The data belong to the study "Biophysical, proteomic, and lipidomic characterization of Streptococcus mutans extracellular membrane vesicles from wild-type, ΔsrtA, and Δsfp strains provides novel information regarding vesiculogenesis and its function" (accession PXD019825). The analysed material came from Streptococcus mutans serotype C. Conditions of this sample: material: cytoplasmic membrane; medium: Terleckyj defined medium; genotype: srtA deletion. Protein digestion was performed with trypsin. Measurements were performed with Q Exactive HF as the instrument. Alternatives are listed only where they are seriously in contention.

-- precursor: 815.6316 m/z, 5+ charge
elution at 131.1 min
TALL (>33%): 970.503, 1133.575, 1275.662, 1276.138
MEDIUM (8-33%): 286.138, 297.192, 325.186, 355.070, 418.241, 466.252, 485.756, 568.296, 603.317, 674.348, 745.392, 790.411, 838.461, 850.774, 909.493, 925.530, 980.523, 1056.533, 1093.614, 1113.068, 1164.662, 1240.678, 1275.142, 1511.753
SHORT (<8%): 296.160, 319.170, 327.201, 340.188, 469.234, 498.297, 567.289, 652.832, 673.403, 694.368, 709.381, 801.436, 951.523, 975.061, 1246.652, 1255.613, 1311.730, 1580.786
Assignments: 970.503 is y10; 1133.575 is y11; 1275.142 is y24^2+; 745.392 is y8; 286.138 is b3; 1113.068 is y20^2+; 485.756 is y10^2+; 603.317 is y6; 325.186 is int. PGAV; 1056.533 is y19^2+; 674.348 is y7; 1511.753 is y14; 418.241 is y4; 568.296 is int. PIEEV; 567.289 is y11^2+; 327.201 is int. AAIA; 1246.652 is y12; 340.188 is int. PIE; 319.170 is y3
Candidate: DVAPIEEVKAAIAAFPGAVLEDDIKHQIYPQAANAVGSR
Match probability: 90%
Competing matches: none close
Elemental formula: C182H289N49O57
Precursor error: -0.1 ppm
Explained intensity: 54%
Backbone bonds with an ion: 13 of 38
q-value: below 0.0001
Protein: Aspartate-semialdehyde dehydrogenase (asd, P10539)
Protein positions: 262-300
Taxon: Streptococcus mutans
Precursor neutral mass: 4073.122 Da
Stretches of unproven order: D1-A3, P4-F15, P16-V19, E21-K25, H26-Q27, P30-Q31, N34-A35, G37-R39